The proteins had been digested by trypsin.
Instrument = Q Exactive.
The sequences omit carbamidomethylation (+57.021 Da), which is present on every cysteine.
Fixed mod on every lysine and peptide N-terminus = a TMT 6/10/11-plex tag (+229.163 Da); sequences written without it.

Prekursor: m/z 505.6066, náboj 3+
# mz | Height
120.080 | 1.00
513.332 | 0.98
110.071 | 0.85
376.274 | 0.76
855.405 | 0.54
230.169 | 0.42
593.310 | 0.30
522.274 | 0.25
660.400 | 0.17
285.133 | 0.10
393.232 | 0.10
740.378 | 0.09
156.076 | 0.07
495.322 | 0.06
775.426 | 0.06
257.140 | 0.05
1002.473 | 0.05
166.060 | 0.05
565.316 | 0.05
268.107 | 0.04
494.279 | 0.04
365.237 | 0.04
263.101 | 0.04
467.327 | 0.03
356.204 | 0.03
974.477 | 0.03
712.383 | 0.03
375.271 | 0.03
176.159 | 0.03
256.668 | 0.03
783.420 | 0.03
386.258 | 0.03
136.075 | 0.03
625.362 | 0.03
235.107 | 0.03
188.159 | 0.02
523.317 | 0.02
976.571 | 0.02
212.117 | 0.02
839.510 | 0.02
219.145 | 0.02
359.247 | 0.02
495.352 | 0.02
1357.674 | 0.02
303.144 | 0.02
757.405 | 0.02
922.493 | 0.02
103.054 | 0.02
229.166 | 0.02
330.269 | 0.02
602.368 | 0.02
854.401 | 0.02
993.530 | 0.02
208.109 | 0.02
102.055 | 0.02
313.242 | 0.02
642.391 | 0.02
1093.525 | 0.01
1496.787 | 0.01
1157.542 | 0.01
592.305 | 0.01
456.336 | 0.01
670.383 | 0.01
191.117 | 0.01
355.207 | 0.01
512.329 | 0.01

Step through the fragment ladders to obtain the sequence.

From precursor m/z 505.6066 and charge 3+, the neutral mass comes to 1513.798 Da.

y series, C-terminal end first, starting from the mass of water plus a proton (19.018):
y1 376.274: +357.256 = K(+229.16)
y2 513.332: +137.058 = H
y3 660.400: +147.068 = F
y4 775.426: +115.026 = D
y5 922.493: +147.067 = F
y6 993.530: +71.037 = A
The gap from the last y ion to the whole peptide (MH+) is 521.28, which corresponds to perhaps E + Y, after taking off the terminal +229.16 (order unknown)

Starting from a proton (1.007), the b series reads from the N-terminus:
b1 393.232: +392.225 = Y with the terminal +229.16
b2 522.274: +129.042 = E
b3 593.310: +71.036 = A
b4 740.378: +147.068 = F
b5 855.405: +115.027 = D
b6 1002.473: +147.068 = F
Remainder from the last b ion to MH+ minus water: 494.32 = perhaps H + K(+229.16) (order unknown)

The matched peptide is YEAFDFHK, calculated mass 1513.797 Da.

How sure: 99%
Annotation: 102.055 imm. E, 110.071 imm. H, 120.080 imm. F, 136.075 imm. Y, 230.169 cleaved tag, 235.107 int FD-CO, 257.140 int FH-CO, 263.101 int FD, 285.133 int FH, 359.247 y1-NH3, 365.237 a1, 376.274 y1, 393.232 b1, 494.279 a2, 495.322 y2-H2O, 513.332 y2, 522.274 b2, 565.316 a3, 593.310 b3, 642.391 y3-H2O, 660.400 y3, 712.383 a4, 740.378 b4, 775.426 y4, 855.405 b5, 922.493 y5, 974.477 a6, 993.530 y6, 1002.473 b6